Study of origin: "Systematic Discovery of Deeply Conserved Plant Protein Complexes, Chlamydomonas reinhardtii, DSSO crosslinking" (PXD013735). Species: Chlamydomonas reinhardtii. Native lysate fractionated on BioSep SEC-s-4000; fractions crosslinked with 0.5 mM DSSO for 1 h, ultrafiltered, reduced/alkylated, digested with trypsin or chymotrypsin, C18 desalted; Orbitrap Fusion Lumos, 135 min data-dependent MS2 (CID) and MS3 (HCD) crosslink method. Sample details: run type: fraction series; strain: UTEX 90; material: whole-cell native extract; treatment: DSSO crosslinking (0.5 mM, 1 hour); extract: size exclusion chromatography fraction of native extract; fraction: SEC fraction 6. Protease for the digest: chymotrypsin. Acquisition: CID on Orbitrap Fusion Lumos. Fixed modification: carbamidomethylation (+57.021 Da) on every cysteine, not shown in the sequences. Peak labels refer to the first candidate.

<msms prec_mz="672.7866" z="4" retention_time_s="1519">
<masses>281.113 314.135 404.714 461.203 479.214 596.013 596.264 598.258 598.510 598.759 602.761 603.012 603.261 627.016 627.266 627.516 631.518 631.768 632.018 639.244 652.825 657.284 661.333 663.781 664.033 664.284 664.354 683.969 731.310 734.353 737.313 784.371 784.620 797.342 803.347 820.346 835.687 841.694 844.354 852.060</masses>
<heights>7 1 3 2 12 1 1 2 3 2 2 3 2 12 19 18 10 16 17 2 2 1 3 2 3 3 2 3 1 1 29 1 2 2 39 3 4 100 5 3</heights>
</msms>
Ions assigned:
y2 +DF	281.113
y4 +PT	479.214
y5 +C	639.244
y20 3+	820.346
b18 3+	683.969
b19 3+ +C	737.313
b21 3+ +PT	803.347
b22 3+ +D	841.694
y4-H2O	461.203
internal-PTD	314.135
Best match: ASAPRTEDCVGCKRCETACPTDF
ID confidence: 0.60
Measured neutral mass: 2687.117 Da